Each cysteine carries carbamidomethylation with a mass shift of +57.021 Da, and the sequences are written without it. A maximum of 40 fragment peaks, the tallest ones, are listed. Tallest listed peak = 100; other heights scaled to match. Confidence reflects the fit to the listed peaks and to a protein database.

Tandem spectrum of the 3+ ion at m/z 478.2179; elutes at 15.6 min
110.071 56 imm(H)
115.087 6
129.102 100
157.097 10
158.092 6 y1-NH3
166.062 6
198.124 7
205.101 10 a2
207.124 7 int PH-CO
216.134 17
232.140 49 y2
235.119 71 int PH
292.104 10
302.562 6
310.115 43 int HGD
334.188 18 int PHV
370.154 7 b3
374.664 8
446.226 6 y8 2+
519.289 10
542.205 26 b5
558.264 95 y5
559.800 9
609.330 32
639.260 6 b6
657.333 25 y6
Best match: TMHGDPHVPNDGR [very high]
PTMs: none
Error: +0.4 ppm
Residues whose order the peaks leave open: T1-H3, G4-D5, P9-D11, G12-R13

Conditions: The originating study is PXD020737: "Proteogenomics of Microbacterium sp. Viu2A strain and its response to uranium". Organism(s): Microbacterium sp. Experimental condition: strain: Viu2A. The proteins underwent trypsin digestion. Spectra were acquired on Q Exactive HF.